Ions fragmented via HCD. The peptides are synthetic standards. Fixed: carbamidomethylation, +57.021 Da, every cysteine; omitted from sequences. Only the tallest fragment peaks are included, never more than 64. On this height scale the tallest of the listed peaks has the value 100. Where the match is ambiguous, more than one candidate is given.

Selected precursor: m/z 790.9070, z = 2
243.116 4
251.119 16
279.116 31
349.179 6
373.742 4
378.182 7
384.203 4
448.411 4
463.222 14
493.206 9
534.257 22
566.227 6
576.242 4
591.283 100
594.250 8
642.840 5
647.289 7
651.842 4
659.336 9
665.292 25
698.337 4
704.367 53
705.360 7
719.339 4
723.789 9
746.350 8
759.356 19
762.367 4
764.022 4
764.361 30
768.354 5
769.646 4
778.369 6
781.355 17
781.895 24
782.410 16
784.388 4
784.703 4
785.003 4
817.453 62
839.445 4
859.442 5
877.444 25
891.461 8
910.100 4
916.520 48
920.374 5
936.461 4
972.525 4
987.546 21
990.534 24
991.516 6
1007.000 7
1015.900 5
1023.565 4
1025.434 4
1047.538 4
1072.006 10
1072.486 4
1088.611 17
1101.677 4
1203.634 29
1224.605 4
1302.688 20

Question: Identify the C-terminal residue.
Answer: R, arginine.

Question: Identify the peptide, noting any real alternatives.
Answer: FMVDTAVLLGANSSR
Est. probability: 0.99
Close rivals: none

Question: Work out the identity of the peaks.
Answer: 251.119 a2 | 279.116 b2 | 349.179 y3 | 378.182 b3 | 463.222 y4 | 493.206 b4 | 534.257 y5 | 576.242 b5-H2O | 591.283 y6 | 594.250 b5 | 642.840 y13-H2O++ | 647.289 b6-H2O | 651.842 y13++ | 665.292 b6 | 704.367 y7 | 746.350 b7-H2O | 764.361 b7 | 781.895 p-H2O++ | 782.410 p-NH3++ | 817.453 y8 | 859.442 b8-H2O | 877.444 b8 | 916.520 y9 | 972.525 b9-H2O | 987.546 y10 | 990.534 b9 | 1047.538 b10 | 1088.611 y11 | 1203.634 y12 | 1302.688 y13

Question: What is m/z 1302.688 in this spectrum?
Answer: Identity of m/z 1302.688: y13 - the last 13 residues (VDTAVLLGANSSR), charge 1+.